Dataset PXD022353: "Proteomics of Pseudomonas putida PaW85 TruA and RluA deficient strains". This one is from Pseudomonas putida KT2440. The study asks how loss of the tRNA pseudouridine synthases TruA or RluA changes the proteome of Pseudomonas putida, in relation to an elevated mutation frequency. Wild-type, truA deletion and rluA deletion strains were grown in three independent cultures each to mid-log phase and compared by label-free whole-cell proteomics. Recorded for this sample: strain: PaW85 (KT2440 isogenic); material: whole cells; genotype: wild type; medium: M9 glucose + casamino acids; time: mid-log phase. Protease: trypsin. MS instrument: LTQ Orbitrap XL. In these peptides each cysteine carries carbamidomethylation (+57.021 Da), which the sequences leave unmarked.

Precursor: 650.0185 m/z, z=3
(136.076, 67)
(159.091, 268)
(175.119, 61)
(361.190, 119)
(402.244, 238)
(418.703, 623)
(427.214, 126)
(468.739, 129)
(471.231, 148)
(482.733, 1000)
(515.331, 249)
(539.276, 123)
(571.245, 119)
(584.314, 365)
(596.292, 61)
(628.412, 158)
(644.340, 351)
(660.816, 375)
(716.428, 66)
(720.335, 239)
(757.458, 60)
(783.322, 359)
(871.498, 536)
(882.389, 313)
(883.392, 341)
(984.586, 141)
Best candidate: RANELHDQLNELLGVAR
ID confidence: 99%
Modifications: none | Elemental formula: C82H138N28O27 | Monoisotopic mass: 1947.0286 Da | Mass error: +2.6 ppm | Cleavages seen: 11 of 16 | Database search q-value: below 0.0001 | Source protein: Uncharacterized protein (PP_0020, Q88RV9) | Location: 223-239 | Species: Pseudomonas putida | Observed mass: 1947.034 Da
Ion assignments:
mz,ion
175.119,y1
361.190,b6^2
402.244,y4
418.703,b7^2
471.231,b4
482.733,b8^2
515.331,y5
539.276,b9^2
584.314,b5
596.292,b10^2
628.412,y6
644.340,prec-NH3^3
660.816,b11^2
757.458,y7
871.498,y8
984.586,y9